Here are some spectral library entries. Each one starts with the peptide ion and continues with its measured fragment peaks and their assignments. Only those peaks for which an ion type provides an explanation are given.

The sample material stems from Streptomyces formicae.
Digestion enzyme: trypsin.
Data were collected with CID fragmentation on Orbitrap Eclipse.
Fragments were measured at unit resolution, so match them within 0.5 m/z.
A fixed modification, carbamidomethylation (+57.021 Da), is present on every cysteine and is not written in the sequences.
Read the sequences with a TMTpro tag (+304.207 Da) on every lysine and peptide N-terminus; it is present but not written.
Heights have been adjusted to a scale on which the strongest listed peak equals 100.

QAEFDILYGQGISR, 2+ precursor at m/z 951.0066
405.28;5.4 a1
432.24;6.7 y4
433.22;21.5 b1
504.37;12.3 b2
560.29;4.4 y5
617.30;21.2 y6
618.37;3.2 y6 iso1
633.29;21.1 b3
752.36;3.2 a4
780.37;33.3 y7 or b4
893.48;19.5 y8
894.37;9.9 y8 iso1
895.39;98.2 b5
896.42;16.0 b5 iso1
941.90;7.8 precursor-H2O++
988.51;3.1 y9-H2O
1006.53;100.0 y9
1007.52;19.8 y9 iso1
1008.44;34.9 b6
1121.59;64.8 y10
1122.59;10.2 y10 iso1
1268.60;33.7 y11
1269.59;8.4 y11 iso1
1284.67;24.7 b8
1285.61;4.7 b8 iso1
1341.62;6.6 b9
1379.63;4.1 y12-H2O
1397.65;25.6 y12
1398.63;7.4 y12 iso1
1468.66;57.6 y13
1639.88;6.2 b12
1726.76;8.3 b13
1727.78;4.7 b13 iso1
Confidence in the match: confident

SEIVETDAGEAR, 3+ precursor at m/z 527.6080
175.09;5.2 y1
246.17;19.2 y2
360.13;13.7 y7++
375.15;11.8 y3
415.66;20.4 y8-H2O++
424.63;18.1 y8++
432.24;85.3 y4
433.27;13.0 y4 iso1
465.20;21.4 y9-H2O++
482.27;55.4 b6++
503.28;41.8 y5
504.27;8.6 y5 iso1
539.75;22.5 b7++
566.31;7.8 b8-H2O++
575.40;100.0 b8++
603.92;25.0 b9++
618.35;37.6 y6
619.35;7.8 y6 iso1
634.43;83.2 b3
635.40;11.6 b3 iso1
659.35;14.8 b10-H2O++
668.35;9.6 b10++
703.83;9.1 b11++
719.31;32.0 y7
720.38;5.8 y7 iso1
733.42;51.6 b4
734.40;10.1 b4 iso1
830.40;27.0 y8-H2O
848.40;23.0 y8
849.47;6.7 y8 iso1
862.54;10.8 b5
Confidence in the match: confident

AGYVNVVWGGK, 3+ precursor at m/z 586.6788
376.22;33.1 b1
376.69;15.7 y4++
425.75;10.4 y5++
451.33;20.2 y1
452.31;6.0 y1 iso1
454.72;57.2 b6++
504.79;90.6 b7++
508.34;60.1 y2
509.31;19.6 y2 iso1
565.38;100.0 y3
566.31;31.5 y3 iso1
597.35;25.5 b8++
626.31;63.1 b9++
695.43;13.3 b4
751.47;50.2 y4
752.46;29.9 y4 iso1
809.43;6.6 b5
850.47;5.9 y5
851.43;3.4 y5 iso1
908.49;9.9 b6
1007.60;33.8 b7
Confidence in the match: confident

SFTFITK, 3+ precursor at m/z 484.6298
276.65;15.4 y2++
333.24;14.3 y3++
385.18;9.5 b4-H2O++
394.22;13.3 b4++
397.76;3.0 y4-H2O++
406.74;2.4 y4++
450.71;100.0 b5++
451.33;79.6 y1
452.33;6.1 y1 iso1
478.64;52.2 precursor-H2O+++
501.28;52.0 b6++
552.38;85.8 y2
553.32;13.9 y2 iso1
640.41;7.3 b3
647.47;6.1 y3-H2O
648.39;1.1 y3-H2O iso1
665.54;3.7 y3
787.47;38.7 b4
788.42;12.2 b4 iso1
900.44;6.9 b5
901.47;2.8 b5 iso1
Confidence in the match: confident